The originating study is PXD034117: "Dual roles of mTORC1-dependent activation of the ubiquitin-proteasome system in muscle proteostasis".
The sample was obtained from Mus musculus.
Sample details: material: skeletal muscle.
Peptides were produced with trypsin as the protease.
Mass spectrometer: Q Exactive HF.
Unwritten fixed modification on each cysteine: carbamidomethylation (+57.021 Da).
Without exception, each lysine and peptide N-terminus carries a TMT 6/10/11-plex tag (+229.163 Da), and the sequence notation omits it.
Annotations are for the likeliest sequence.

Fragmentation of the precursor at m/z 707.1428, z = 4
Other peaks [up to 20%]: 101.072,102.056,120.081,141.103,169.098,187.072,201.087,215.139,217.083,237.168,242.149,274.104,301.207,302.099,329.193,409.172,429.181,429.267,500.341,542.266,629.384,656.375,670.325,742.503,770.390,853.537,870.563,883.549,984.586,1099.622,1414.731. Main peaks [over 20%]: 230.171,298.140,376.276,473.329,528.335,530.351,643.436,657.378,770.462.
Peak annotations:
- 101.072: Imm-Q
- 102.056: Imm-E
- 141.103: internal-PA-CO
- 169.098: internal-PA
- 187.072: internal-GE
- 201.087: internal-AE
- 215.139: internal-IT
- 217.083: internal-TD
- 230.171: intact tag
- 237.168: y2²⁺
- 242.149: internal-IQ
- 274.104: internal-TDG
- 298.140: internal-EPA
- 301.207: b1
- 302.099: internal-DGE
- 376.276: y1
- 429.181: internal-PAEM
- 429.267: b2
- 473.329: y2
- 500.341: a3
- 528.335: b3
- 530.351: y3
- 542.266: internal-PAEMI
- 629.384: a4
- 643.436: y4
- 657.378: b4
- 670.325: internal-PAEMIQ
- 742.503: y5
- 770.462: b5
- 853.537: y6-NH3
- 870.563: y6
- 883.549: b6
- 984.586: b7
- 1099.622: b8
- 1414.731: b11
Peptide call: AQVEIITDGEEPAEMIQVLGPK
How sure: confident
Modified residues: only the fixed ones | Explained intensity: 96% | Backbone bonds with an ion: 15 of 21 | From protein: Macrophage-capping protein (Capg, P24452) | Protein positions: 208-229 | Organism: Mus musculus